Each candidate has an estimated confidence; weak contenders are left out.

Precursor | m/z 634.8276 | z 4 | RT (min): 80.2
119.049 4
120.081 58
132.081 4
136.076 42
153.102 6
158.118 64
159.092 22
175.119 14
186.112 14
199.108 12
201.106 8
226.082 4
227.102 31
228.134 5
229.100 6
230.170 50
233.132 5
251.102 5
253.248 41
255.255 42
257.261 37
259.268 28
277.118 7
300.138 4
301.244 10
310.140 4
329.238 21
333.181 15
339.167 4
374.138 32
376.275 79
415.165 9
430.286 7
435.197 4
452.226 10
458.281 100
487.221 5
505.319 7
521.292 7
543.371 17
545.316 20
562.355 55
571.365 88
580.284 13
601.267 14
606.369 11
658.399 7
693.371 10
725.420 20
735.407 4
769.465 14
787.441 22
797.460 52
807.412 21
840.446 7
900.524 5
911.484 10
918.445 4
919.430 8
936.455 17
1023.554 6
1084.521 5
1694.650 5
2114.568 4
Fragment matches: 376.28 y1, 562.36 y2, 725.42 y3, 840.45 y4, 911.48 y5, 329.24 b1, 458.28 b2, 571.37 b3, 797.46 b5, 1023.55 b7, 301.24 a1, 430.29 a2, 543.37 a3, 769.47 a5, 199.11 internal PE-CO, 227.10 internal PE, 228.13 internal IN, 136.08 imm Y, 159.09 imm W, 230.17 tag ion
Proposed sequence: [+229.1629]-VEIPEPEMINPM[+15.9949]ADYWK[+229.1629]
Estimated confidence: medium
Other possibilities: [+229.1629]-VEIPEPEM[+15.9949]INPMADYWK[+229.1629], very low
Protein match: Oil body-associated protein 2A (KIW84_015179, A0A9D5BQ22)
Position in protein: 208-224
Organism: Pisum sativum
Precursor neutral mass: 2535.281 Da

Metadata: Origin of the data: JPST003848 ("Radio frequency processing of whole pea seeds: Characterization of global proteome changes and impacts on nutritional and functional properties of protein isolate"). The biological material was derived from Lathyrus oleraceus subsp. oleraceus. Recorded for this sample: material: seed protein isolate. Enzymatic digestion was performed using trypsin. Run on Q Exactive.